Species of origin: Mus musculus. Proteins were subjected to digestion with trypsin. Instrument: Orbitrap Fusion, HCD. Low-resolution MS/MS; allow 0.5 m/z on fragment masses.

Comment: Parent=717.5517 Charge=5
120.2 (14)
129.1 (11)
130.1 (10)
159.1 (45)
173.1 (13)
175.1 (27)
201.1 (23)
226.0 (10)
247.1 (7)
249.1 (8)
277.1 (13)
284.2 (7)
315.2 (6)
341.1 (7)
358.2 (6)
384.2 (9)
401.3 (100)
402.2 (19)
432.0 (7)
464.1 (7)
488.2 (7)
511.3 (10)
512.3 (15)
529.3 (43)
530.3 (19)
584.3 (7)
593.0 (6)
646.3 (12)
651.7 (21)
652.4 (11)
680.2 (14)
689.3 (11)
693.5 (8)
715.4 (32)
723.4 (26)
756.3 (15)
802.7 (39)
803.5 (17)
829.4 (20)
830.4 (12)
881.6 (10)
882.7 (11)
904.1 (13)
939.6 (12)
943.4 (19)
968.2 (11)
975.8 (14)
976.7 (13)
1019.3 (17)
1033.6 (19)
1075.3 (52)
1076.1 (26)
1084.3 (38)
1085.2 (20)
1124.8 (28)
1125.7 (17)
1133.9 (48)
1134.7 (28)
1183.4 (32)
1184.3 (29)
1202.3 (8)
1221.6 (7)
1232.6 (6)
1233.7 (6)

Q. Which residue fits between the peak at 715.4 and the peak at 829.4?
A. Delta = 114.0; match: asparagine (N) (residue mass 114.0).

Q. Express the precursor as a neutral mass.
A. Mass (neutral) 3582.722 Da, computed as (m/z − 1.00728) × 5.

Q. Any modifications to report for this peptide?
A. Nope.

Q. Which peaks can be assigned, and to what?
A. 175.1: y1 +R; 401.3: y3 +PE; 201.1: y3(2+); 529.3: y4 +Q; 715.4: y5 +W; 358.2: y5(2+); 829.4: y6 +N; 943.4: y7 +N; 1221.6: y20(2+); 693.5: b13(2+); 584.3: b16(3+) +VHE; 651.7: b18(3+) +DS; 1033.6: b19(2+) +L; 1084.3: b20(2+) +T; 723.4: b20(3+); 1133.9: b21(2+) +V; 756.3: b21(3+); 1183.4: b22(2+) +V; 1019.3: b27(3+); 384.2: y3-17; 511.3: y4-18; 512.3: y4-17; 680.2: b7-17; 1075.3: b20-18(2+); 120.2: immonium F; 159.1: immonium W; 402.2: y3 M+1; 530.3: y4 M+1; 830.4: y6 M+1

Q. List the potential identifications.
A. {"GSNGAFYKGFIKDVHEDSLTVVFENNWQPER": "almost certain, 99%"}

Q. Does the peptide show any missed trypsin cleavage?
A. 2 (after K8 and K12).